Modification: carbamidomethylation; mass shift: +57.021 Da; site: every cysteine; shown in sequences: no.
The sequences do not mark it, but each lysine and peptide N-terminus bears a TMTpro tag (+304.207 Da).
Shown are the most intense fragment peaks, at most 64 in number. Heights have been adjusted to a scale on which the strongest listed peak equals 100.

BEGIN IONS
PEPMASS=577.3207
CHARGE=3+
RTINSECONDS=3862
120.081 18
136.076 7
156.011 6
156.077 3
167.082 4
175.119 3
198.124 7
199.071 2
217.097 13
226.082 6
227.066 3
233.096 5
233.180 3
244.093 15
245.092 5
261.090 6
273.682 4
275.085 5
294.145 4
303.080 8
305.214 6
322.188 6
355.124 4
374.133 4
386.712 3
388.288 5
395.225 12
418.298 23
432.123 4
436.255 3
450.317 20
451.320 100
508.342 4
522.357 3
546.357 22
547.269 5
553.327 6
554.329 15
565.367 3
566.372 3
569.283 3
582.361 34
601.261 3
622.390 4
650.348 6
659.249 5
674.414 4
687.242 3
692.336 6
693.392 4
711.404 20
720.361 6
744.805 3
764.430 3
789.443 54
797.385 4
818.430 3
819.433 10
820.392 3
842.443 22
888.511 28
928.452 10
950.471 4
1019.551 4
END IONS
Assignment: LQQDVMEMK (99%)
Mods: only the fixed ones
Chemical formula: C62[13C]14H130N14[15N]4O22S2
Explained intensity: 55%
Source protein: Kinesin-like protein KIF21A (Kif21a, Q9QXL2)
Organism: Mus musculus
Neutral mass: 1728.940 Da
Residues the ladder does not order: none
Labelled peaks: 451.320: y(1), 789.443: b(4), 582.361: y(2), 888.511: b(5), 418.298: b(1), 546.357: b(2), 842.443: y(4), 711.404: y(3), 244.093: QD internal, 261.090: ME internal, 305.214: tag ion, 233.096: ME-CO internal, 1019.551: b(6), 674.414: b(3), 693.392: y(3)-H2O

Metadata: The specimen is from Mus musculus. Experimental condition: extract: streptavidin-enriched biotinylated proteins; fraction: fraction 5. Proteolysis: trypsin. How were the ions fragmented? By HCD.